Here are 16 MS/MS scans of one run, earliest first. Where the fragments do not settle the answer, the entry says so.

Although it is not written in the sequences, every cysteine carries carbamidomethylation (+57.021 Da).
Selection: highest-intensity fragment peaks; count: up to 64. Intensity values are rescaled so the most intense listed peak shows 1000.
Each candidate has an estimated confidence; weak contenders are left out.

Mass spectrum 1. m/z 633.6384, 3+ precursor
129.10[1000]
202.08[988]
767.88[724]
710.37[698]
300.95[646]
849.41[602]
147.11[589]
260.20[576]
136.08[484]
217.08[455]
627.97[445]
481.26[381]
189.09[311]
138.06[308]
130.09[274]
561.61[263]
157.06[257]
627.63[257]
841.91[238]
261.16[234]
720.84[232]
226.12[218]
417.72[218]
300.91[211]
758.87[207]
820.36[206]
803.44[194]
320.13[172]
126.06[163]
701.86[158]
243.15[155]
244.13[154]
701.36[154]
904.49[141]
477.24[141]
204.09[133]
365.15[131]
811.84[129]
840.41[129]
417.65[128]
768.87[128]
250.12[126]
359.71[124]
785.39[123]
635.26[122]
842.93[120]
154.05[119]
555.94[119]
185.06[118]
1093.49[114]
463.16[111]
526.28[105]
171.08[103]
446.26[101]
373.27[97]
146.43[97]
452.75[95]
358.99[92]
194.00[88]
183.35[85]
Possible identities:
* SNYDGTNDKGEIKSENK (0.99)
Formula: C77H123N23O33; Explained intensity: 58%; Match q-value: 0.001; Species: Carnobacterium maltaromaticum; Stretches of unproven order: S1-N2, G5-K9, G10-E11, I12-K13, S14-E15
Ion assignments:
ion	m/z
y1-H2O+	129.10
b2+	202.08
y14++	767.88
y13++	710.37
y15++	849.41
y1+	147.11
imm(Y)	136.08
int(SE)	217.08
prec-NH3+++	627.97
int(SE-CO)	189.09
y1-NH3+	130.09
prec-H2O+++	627.63
y2+	261.16
y14-H2O++	758.87
y13-NH3++	701.86
y2-H2O+	243.15
y2-NH3+	244.13
y13-H2O++	701.36
y8+	904.49
y4+	477.24
b3+	365.15
y15-H2O++	840.41
y6++	359.71
b2-NH3+	185.06
b4-NH3+	463.16
y8++	452.75

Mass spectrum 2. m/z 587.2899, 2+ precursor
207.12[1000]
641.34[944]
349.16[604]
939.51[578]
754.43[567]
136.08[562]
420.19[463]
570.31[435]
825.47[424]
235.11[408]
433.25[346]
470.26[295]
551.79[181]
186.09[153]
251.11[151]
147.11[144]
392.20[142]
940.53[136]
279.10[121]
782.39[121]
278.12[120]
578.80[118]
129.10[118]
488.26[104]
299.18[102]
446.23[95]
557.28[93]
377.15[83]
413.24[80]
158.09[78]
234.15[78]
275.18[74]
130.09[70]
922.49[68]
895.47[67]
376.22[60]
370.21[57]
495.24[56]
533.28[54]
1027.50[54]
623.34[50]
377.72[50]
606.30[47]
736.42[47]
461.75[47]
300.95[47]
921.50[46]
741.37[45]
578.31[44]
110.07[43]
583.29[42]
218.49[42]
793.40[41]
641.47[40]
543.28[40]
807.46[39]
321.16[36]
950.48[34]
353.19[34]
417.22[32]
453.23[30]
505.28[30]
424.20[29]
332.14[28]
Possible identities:
* DYIAQHPDSK (0.90)
Formula: C51H76N14O18; Explained intensity: 16%; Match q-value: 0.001; Species: Carnobacterium maltaromaticum; Stretches of unproven order: D1-Y2, A4-Q5, P7-D8
Ion assignments:
ion	m/z
imm(Y)	136.08
a2+	251.11
y1+	147.11
b2+	279.10
y7+	782.39
y1-H2O+	129.10
y4+	446.23
y2+	234.15
y1-NH3+	130.09
y8+	895.47
imm(H)	110.07
y5+	583.29
Looks chimeric with: AYNAIAHGTGAK (2+), giving b2+ 235.11, y3+ 275.18, b3+ 349.16, y4+ 376.22, b4+ 420.19, y5+ 433.25, b5+ 533.28, y6+ 570.31, y7+ 641.34, b7+ 741.37, y8+ 754.43, y9+ 825.47, y10+ 939.51

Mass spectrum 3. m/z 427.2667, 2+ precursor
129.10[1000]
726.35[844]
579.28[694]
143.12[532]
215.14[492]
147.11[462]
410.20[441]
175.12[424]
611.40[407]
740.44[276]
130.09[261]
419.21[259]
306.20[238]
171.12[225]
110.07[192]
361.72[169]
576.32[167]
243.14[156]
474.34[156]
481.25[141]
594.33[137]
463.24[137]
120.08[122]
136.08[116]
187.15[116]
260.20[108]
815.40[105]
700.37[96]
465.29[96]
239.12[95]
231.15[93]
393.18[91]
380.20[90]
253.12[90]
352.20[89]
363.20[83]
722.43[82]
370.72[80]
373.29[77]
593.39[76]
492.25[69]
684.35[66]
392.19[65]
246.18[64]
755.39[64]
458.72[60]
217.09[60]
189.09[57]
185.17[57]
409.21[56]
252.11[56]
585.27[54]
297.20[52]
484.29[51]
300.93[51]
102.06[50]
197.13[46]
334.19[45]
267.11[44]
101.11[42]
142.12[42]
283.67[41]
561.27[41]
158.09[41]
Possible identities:
* IEHTIIK (0.99)
Formula: C39H68N10O11; Explained intensity: 48%; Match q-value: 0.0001; Stretches of unproven order: none
Ion assignments:
ion	m/z
y1-H2O+	129.10
a2+	215.14
y1+	147.11
y5+	611.40
y6+	740.44
y1-NH3+	130.09
y5++	306.20
imm(H)	110.07
y6-H2O++	361.72
b5-H2O+	576.32
b2+	243.14
y4+	474.34
b4+	481.25
b5+	594.33
b4-H2O+	463.24
y2+	260.20
int(HTII)	465.29
b3+	380.20
a3+	352.20
y6-H2O+	722.43
y6++	370.72
y3+	373.29
y5-H2O+	593.39
y5-H2O++	297.20
imm(E)	102.06
imm(K)	101.11

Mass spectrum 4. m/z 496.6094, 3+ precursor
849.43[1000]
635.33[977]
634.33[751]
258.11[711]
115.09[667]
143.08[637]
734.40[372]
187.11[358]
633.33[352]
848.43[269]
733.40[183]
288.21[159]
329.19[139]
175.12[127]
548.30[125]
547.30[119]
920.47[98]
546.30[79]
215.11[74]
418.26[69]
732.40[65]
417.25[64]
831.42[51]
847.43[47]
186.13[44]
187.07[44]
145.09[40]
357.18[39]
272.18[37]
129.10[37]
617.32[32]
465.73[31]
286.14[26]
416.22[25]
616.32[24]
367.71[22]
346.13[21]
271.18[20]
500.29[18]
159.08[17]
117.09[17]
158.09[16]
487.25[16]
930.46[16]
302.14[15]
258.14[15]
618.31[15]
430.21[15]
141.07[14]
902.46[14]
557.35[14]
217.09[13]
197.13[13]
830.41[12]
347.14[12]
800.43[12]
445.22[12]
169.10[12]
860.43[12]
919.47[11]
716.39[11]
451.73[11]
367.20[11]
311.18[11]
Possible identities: no peptide assigned

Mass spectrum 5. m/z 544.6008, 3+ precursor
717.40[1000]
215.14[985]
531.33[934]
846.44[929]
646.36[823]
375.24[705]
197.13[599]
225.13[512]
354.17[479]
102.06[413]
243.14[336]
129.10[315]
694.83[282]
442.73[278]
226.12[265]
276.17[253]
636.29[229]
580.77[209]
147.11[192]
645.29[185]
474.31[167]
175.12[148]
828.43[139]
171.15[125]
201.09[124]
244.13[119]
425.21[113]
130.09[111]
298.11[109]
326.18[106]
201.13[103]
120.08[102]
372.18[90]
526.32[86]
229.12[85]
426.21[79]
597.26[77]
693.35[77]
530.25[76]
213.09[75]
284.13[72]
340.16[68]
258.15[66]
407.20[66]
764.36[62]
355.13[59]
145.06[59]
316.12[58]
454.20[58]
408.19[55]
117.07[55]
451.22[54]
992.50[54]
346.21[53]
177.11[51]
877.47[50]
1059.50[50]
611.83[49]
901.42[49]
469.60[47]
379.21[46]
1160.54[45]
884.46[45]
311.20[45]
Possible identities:
* GSVVETGTHDELMEK (0.99)
Formula: C67H110N18O27S; Explained intensity: 22%; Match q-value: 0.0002; Species: Carnobacterium maltaromaticum; Stretches of unproven order: G1-S2, G7-T8, D10-L12, M13-E14
Ion assignments:
ion	m/z
imm(E)	102.06
y1-H2O+	129.10
y12++	694.83
b3-H2O+	226.12
y11-H2O++	636.29
y10++	580.77
y1+	147.11
y11++	645.29
b3+	244.13
y1-NH3+	130.09
y9++	530.25
y2-H2O+	258.15
y3+	407.20
y6+	764.36
b2+	145.06
a2+	117.07
y7++	451.22
y9+	1059.50
y7+	901.42
y10+	1160.54
Looks chimeric with: ELEADGVVTR (2+), giving y1+ 175.12, b2+ 243.14, y2+ 276.17, b3+ 372.18, y3+ 375.24, y4+ 474.31, y5+ 531.33, y6+ 646.36, y7+ 717.40, y8+ 846.44

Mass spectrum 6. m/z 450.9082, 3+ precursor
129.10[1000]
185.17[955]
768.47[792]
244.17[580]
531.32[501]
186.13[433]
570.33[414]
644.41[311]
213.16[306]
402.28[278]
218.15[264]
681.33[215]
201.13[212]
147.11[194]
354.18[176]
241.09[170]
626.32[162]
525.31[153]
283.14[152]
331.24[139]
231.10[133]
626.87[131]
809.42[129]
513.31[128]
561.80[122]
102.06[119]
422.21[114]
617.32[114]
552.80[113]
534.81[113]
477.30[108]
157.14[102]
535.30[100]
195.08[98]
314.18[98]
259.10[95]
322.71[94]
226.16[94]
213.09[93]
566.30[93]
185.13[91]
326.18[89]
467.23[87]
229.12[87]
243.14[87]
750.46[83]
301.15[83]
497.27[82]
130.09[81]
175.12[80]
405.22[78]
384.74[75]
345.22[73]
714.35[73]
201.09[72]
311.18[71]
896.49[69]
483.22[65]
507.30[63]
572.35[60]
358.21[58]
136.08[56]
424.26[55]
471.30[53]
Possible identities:
* VEEALKDVYER (0.90)
Formula: C59H95N15O21; Explained intensity: 15%; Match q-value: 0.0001; Stretches of unproven order: A4-L5, Y9-E10
Ion assignments:
ion	m/z
y5+	681.33
a2+	201.13
y10++	626.32
y6+	809.42
y9++	561.80
imm(E)	102.06
y10-H2O++	617.32
y9-H2O++	552.80
y4+	566.30
y3+	467.23
b2+	229.12
y8++	497.27
y1+	175.12
y6++	405.22
imm(Y)	136.08

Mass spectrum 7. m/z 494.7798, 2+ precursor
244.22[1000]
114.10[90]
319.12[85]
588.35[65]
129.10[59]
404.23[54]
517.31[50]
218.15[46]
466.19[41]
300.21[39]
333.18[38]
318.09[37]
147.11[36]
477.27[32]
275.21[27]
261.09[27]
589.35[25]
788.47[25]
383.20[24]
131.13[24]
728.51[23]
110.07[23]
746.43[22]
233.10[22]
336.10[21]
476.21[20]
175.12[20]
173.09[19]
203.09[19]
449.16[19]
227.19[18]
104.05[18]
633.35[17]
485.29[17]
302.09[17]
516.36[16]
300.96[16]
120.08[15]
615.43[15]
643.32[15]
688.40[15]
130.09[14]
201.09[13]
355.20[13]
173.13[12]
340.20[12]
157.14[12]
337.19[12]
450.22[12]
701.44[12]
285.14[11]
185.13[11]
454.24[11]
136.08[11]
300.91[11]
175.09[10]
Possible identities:
* EASLALGATR (0.90)
Formula: C41H73N13O15; Explained intensity: 12%; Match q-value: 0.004; Stretches of unproven order: E1-A2, G7-T9
Ion assignments:
ion	m/z
y6+	588.35
y4+	404.23
y5+	517.31
y8+	788.47
b4-H2O+	383.20
y1+	175.12
a2+	173.09
b2+	201.09
y7+	701.44
b5-H2O+	454.24

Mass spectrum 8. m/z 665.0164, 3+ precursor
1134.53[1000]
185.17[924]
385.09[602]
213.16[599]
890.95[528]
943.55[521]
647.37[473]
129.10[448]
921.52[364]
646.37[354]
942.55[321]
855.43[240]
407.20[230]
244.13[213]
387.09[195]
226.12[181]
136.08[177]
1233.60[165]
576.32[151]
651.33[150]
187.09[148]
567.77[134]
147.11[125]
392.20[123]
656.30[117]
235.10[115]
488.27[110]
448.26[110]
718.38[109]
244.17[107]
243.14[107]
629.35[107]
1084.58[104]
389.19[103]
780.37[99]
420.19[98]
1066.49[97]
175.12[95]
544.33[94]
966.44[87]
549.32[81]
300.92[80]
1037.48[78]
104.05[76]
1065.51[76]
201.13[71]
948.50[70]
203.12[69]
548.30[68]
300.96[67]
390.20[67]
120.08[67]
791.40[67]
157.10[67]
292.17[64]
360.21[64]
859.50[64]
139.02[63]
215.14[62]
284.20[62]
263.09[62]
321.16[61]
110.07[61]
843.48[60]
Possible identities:
* VLAGAGYKVPAGEEYQNAR (0.99)
Formula: C88H137N25O28; Explained intensity: 42%; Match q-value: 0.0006; Species: Carnobacterium maltaromaticum; Stretches of unproven order: V1-L2, G4-A5, G6-K8, G12-E13, N17-A18
Ion assignments:
ion	m/z
y10+	1134.53
a2+	185.17
b2+	213.16
y17++	890.95
y16++	855.43
int(PAG)	226.12
imm(Y)	136.08
y11+	1233.60
y5+	651.33
y10++	567.77
y4+	488.27
int(GYKV)	448.26
y6+	780.37
y1+	175.12
y8+	966.44
y9+	1037.48
y14++	791.40
y3+	360.21
b3+	284.20

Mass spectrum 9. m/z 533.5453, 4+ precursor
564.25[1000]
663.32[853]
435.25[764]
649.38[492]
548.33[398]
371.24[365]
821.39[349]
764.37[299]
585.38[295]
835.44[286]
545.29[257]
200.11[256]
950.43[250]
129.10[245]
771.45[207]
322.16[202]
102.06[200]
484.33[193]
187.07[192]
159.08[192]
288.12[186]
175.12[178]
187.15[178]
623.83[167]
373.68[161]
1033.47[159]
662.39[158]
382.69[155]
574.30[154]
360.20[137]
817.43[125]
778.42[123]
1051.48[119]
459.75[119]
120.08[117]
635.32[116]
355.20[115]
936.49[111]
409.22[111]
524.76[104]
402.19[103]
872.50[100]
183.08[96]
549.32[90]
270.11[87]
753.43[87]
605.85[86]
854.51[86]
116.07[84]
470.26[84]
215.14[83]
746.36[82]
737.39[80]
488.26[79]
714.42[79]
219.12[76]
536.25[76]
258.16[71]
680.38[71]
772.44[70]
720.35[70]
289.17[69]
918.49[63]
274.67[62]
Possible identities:
* KAIEEHQPDVVLNIGQAGGR (0.90)
Formula: C91H151N29O30; Explained intensity: 12%; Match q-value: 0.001; Species: Carnobacterium maltaromaticum; Stretches of unproven order: K1-D9
Ion assignments:
ion	m/z
y6+	545.29
imm(E)	102.06
y1+	175.12
b11++	623.83
b10++	574.30
y4+	360.20
b9++	524.76
b13++	737.39
y5+	488.26
b12++	680.38
y3+	289.17

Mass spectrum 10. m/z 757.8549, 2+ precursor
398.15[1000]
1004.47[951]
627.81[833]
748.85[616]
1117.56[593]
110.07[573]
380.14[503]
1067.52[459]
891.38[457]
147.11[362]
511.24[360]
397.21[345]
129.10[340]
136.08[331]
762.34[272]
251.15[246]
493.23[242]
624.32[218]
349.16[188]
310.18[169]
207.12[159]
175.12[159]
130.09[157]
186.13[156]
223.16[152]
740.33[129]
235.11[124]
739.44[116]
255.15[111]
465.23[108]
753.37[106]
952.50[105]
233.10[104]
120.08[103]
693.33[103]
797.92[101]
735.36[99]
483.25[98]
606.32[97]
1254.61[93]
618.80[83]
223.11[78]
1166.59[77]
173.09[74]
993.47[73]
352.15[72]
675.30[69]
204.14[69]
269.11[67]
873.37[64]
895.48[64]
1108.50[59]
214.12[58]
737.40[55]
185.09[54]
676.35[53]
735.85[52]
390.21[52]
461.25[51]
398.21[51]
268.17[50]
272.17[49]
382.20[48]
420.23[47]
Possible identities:
* EMHLLESYDSYK (0.99)
Formula: C67H99N15O23S; Explained intensity: 76%; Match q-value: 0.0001; Species: Carnobacterium maltaromaticum; Stretches of unproven order: Y8-D9
Ion assignments:
ion	m/z
b3+	398.15
y8+	1004.47
y10++	627.81
prec-H2O++	748.85
y9+	1117.56
imm(H)	110.07
b3-H2O+	380.14
y7+	891.38
y1+	147.11
b4+	511.24
y3+	397.21
y1-H2O+	129.10
imm(Y)	136.08
y6+	762.34
int(HL)	251.15
b4-H2O+	493.23
b5+	624.32
y2+	310.18
y1-NH3+	130.09
int(HL-CO)	223.16
b6+	753.37
a2+	233.10
y11++	693.33
b6-H2O+	735.36
a4+	483.25
b5-H2O+	606.32
y10+	1254.61
y10-H2O++	618.80
y5+	675.30
int(MH)	269.11
y7-H2O+	873.37
int(MHL)	382.20

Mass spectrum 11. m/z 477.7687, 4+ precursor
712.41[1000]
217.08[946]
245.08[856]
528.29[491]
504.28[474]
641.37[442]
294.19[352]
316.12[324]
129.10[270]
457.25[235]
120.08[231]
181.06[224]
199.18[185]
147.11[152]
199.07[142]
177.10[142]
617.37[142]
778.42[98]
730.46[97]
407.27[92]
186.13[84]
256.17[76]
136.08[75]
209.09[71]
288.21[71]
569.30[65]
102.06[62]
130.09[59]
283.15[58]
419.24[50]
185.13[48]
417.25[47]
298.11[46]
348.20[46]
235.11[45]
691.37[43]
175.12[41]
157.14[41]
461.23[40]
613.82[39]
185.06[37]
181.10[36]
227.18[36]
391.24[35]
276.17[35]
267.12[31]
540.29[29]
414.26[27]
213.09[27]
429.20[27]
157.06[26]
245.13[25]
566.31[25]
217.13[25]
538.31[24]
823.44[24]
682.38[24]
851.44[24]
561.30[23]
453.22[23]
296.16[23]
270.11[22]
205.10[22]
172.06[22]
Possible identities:
* LLDGKPFVVEHSYYIK (0.90)
Formula: C92H138N20O24; Explained intensity: 13%; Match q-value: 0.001; Species: Carnobacterium maltaromaticum; Stretches of unproven order: D3-K5, P6-I15
Ion assignments:
ion	m/z
y1-H2O+	129.10
imm(F)	120.08
a2+	199.18
y1+	147.11
imm(Y)	136.08
imm(E)	102.06
y1-NH3+	130.09
y11++	691.37
b2+	227.18
y14+++	561.30
Looks chimeric with: DEALAYFK (2+), giving b2+ 245.08, y2+ 294.19, b3+ 316.12, b4+ 429.20, y3+ 457.25, y4+ 528.29, y5+ 641.37, y6+ 712.41

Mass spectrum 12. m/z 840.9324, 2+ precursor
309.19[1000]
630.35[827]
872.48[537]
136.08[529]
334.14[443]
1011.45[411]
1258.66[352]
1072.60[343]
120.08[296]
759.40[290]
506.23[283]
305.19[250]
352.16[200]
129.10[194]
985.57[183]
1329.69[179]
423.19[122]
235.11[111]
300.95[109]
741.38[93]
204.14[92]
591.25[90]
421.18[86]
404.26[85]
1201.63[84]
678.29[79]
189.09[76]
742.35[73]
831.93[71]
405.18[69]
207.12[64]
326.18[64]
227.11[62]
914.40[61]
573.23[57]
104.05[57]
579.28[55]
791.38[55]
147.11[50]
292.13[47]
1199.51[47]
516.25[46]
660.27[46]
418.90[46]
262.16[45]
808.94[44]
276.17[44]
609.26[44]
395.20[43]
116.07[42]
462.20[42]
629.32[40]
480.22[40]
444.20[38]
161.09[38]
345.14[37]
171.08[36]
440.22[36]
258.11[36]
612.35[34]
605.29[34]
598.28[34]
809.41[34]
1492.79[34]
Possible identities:
* STYAGESILEPEVTGK (0.99)
Formula: C73H117N17O28; Explained intensity: 65%; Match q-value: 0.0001; Stretches of unproven order: S1-T2, P11-E12
Ion assignments:
ion	m/z
y6+	630.35
y8+	872.48
imm(Y)	136.08
b3-H2O+	334.14
y12+	1258.66
y10+	1072.60
y7+	759.40
y3+	305.19
b3+	352.16
y1-H2O+	129.10
y9+	985.57
y13+	1329.69
b4+	423.19
int(YA)	235.11
y7-H2O+	741.38
y2+	204.14
b6-H2O+	591.25
int(YAGE)	421.18
y4+	404.26
b7-H2O+	678.29
b2+	189.09
b4-H2O+	405.18
int(YA-CO)	207.12
int(PEV)	326.18
int(EP)	227.11
y1+	147.11
int(YAG)	292.13
b6+	609.26
a4+	395.20
b5-H2O+	462.20
b5+	480.22
a2+	161.09
int(AGES)	345.14
b2-H2O+	171.08
int(AGE)	258.11
y6-H2O+	612.35
y14+	1492.79
Looks chimeric with: FKPNSGELGNGAFGMPGDYTSESR (3+), giving y2+ 262.16, b2+ 276.17, y5+ 579.28, y8+ 914.40, y9+ 1011.45, y11+ 1199.51

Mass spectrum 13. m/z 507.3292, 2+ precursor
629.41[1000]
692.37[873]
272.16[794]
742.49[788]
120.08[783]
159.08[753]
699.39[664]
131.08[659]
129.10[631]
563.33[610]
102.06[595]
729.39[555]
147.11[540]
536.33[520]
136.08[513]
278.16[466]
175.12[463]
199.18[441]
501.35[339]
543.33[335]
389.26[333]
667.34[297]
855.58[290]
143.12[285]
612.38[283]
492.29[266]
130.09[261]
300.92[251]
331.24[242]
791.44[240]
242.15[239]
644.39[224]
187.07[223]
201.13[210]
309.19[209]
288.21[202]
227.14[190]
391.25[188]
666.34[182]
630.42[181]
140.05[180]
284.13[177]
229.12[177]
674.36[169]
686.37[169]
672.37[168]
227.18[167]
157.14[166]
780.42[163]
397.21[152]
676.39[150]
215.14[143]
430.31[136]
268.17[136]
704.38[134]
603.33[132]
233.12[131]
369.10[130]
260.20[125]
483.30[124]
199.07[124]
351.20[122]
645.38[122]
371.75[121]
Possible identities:
* SALIQAVAIK (0.99)
Formula: C46H84N12O13; Explained intensity: 35%; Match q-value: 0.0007; Species: Carnobacterium maltaromaticum; Stretches of unproven order: S1-A2
Ion assignments:
ion	m/z
y6+	629.41
b3+	272.16
y7+	742.49
b2+	159.08
a2+	131.08
y1-H2O+	129.10
y1+	147.11
y5+	501.35
y8+	855.58
y6-NH3+	612.38
y1-NH3+	130.09
y3+	331.24
int(AVA)	242.15
y4+	430.31
y2+	260.20
y7++	371.75
Looks chimeric with: LKDSVGEVEATLMK (3+), giving y2+ 278.16, y4+ 492.29, y5+ 563.33, y6+ 692.37, b7+ 729.39, y7+ 791.44

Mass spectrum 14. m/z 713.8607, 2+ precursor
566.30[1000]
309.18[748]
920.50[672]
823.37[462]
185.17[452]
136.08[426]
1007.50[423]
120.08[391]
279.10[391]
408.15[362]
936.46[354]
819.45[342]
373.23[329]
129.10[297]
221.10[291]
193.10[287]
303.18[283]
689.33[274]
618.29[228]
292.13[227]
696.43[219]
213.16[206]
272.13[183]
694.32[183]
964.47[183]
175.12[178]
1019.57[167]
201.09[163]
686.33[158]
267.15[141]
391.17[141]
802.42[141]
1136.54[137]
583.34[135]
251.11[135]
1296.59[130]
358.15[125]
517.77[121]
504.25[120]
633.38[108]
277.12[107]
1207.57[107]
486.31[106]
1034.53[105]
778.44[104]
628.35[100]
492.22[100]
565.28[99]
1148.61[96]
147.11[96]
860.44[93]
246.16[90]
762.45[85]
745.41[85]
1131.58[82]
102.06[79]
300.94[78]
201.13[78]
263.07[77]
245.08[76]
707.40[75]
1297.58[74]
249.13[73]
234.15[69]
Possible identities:
* YDEVTGETILMR (0.99)
Formula: C61H99N15O22S; Explained intensity: 31%; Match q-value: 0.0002; Species: Carnobacterium maltaromaticum; Stretches of unproven order: Y1-D2, G6-E7, T8-M11
Ion assignments:
ion	m/z
y10-NH3++	566.30
y8+	920.50
imm(Y)	136.08
b2+	279.10
b3+	408.15
y7+	819.45
y1+	175.12
y9+	1019.57
y7-NH3+	802.42
a2+	251.11
y5+	633.38
y10+	1148.61
y10-NH3+	1131.58
imm(E)	102.06
Looks chimeric with: GYAEAIEEFDQR (2+), giving b2+ 221.10, b3+ 292.13, y2+ 303.18, b5+ 492.22, y4+ 565.28, y5+ 694.32, y6+ 823.37, y7+ 936.46, y8+ 1007.50, y9+ 1136.54, y10+ 1207.57

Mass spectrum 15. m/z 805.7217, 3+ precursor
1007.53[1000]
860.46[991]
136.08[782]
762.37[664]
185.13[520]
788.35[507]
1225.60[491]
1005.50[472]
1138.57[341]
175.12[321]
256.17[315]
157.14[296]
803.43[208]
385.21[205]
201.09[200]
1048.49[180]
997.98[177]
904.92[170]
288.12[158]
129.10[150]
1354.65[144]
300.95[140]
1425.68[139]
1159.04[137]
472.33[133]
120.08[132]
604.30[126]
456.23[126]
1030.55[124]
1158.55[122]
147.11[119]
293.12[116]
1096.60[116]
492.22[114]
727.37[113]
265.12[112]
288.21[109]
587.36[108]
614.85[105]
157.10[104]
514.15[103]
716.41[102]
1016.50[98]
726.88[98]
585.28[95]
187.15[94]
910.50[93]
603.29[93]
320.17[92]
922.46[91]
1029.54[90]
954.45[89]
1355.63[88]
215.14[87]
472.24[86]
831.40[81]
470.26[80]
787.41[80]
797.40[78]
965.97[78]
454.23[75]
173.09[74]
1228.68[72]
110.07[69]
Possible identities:
* VGYTSVM[Oxidation]FDGSHLPFEENLEK (0.90)
Formula: C108H159N25O36S; Explained intensity: 23%; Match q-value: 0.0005; Stretches of unproven order: F8-L13, P14-E20
Ion assignments:
ion	m/z
imm(Y)	136.08
y8+	1005.50
y18++	1048.49
y17++	997.98
y15++	904.92
a2+	129.10
imm(F)	120.08
y20++	1158.55
y1+	147.11
b2+	157.10
y18-CH4SO++	1016.50
b3+	320.17
y16-CH4SO++	922.46
y16++	954.45
y14++	831.40
imm(H)	110.07

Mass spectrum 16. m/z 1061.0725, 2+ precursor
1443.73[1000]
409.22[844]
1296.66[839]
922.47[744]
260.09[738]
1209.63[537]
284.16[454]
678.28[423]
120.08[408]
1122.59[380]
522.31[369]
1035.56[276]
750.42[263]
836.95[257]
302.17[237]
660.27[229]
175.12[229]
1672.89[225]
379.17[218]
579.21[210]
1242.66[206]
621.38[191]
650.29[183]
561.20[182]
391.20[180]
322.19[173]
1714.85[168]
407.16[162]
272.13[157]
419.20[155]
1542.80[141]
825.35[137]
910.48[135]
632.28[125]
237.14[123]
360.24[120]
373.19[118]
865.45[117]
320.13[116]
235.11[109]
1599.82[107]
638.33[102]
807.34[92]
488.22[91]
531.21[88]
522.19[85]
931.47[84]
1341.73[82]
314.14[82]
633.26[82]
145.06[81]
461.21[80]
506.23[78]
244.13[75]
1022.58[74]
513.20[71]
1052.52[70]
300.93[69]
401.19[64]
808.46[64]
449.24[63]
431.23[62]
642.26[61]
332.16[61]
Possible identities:
* STIFPSFVGYTIAVYDGRK (0.90)
Formula: C100H149N23O28; Explained intensity: 18%; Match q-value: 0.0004; Stretches of unproven order: S1-I3, P5-F7, G9-Y10, T11-V14, Y15-D16, G17-K19
Ion assignments:
ion	m/z
b3-H2O+	284.16
imm(F)	120.08
y15++	836.95
b3+	302.17
y15+	1672.89
y11+	1242.66
y16++	910.48
y3+	360.24
y5+	638.33
y12+	1341.73
y9+	1022.58
b4+	449.24
b4-H2O+	431.23

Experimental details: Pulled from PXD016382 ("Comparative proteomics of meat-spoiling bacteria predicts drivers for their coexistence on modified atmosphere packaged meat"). Peptides were generated by digestion with trypsin. Data were collected with HCD fragmentation on Q Exactive HF-X.